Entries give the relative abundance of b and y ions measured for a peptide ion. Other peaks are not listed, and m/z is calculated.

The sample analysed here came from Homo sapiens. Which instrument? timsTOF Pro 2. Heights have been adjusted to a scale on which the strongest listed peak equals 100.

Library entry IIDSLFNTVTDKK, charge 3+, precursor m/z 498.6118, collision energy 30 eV
1) Mz = 227.175, h = 24.5, ion = b2
2) Mz = 275.208, h = 20.7, ion = y2
3) Mz = 342.202, h = 8.8, ion = b3
4) Mz = 346.203, h = 42.1, ion = y6 2+
5) Mz = 390.235, h = 58.7, ion = y3
6) Mz = 429.234, h = 18.2, ion = b4
7) Mz = 476.759, h = 27.0, ion = y8 2+
8) Mz = 491.282, h = 99.7, ion = y4
9) Mz = 533.301, h = 23.1, ion = y9 2+
10) Mz = 542.318, h = 21.8, ion = b5
11) Mz = 576.817, h = 46.6, ion = y10 2+
12) Mz = 590.351, h = 16.5, ion = y5
13) Mz = 634.330, h = 45.5, ion = y11 2+
14) Mz = 689.387, h = 18.5, ion = b6
15) Mz = 690.872, h = 17.6, ion = y12 2+
16) Mz = 691.398, h = 50.4, ion = y6
17) Mz = 803.430, h = 13.8, ion = b7
18) Mz = 805.441, h = 100.0, ion = y7
19) Mz = 904.477, h = 12.1, ion = b8
20) Mz = 952.510, h = 46.8, ion = y8
21) Mz = 1065.594, h = 3.0, ion = y9
22) Mz = 1152.626, h = 15.4, ion = y10
23) Mz = 1267.653, h = 23.4, ion = y11

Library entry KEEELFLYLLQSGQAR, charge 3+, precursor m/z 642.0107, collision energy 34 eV
1) Mz = 374.215, h = 16.9, ion = y3
2) Mz = 380.209, h = 29.7, ion = y7 2+
3) Mz = 387.187, h = 23.0, ion = b3
4) Mz = 431.236, h = 50.2, ion = y4
5) Mz = 445.237, h = 32.8, ion = b7 2+
6) Mz = 516.230, h = 16.4, ion = b4
7) Mz = 518.268, h = 29.4, ion = y5
8) Mz = 518.283, h = 19.4, ion = y9 2+
9) Mz = 526.769, h = 24.0, ion = b8 2+
10) Mz = 583.311, h = 26.5, ion = b9 2+
11) Mz = 629.314, h = 26.0, ion = b5
12) Mz = 646.327, h = 100.0, ion = y6
13) Mz = 759.411, h = 30.9, ion = y7
14) Mz = 775.909, h = 20.1, ion = b13 2+
15) Mz = 776.383, h = 30.2, ion = b6
16) Mz = 872.495, h = 87.7, ion = y8
17) Mz = 889.467, h = 50.2, ion = b7
18) Mz = 1035.558, h = 21.3, ion = y9
19) Mz = 1052.530, h = 28.2, ion = b8
20) Mz = 1148.642, h = 11.5, ion = y10
21) Mz = 1165.614, h = 35.8, ion = b9
22) Mz = 1278.698, h = 11.0, ion = b10

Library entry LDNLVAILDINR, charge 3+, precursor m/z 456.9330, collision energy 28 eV
1) Mz = 343.161, h = 45.0, ion = b3
2) Mz = 402.246, h = 35.1, ion = y3
3) Mz = 456.245, h = 14.0, ion = b4
4) Mz = 517.273, h = 100.0, ion = y4
5) Mz = 555.314, h = 5.3, ion = b5
6) Mz = 626.351, h = 16.2, ion = b6
7) Mz = 630.357, h = 62.0, ion = y5
8) Mz = 739.435, h = 21.5, ion = b7
9) Mz = 743.441, h = 29.5, ion = y6
10) Mz = 814.478, h = 16.9, ion = y7
11) Mz = 913.547, h = 19.1, ion = y8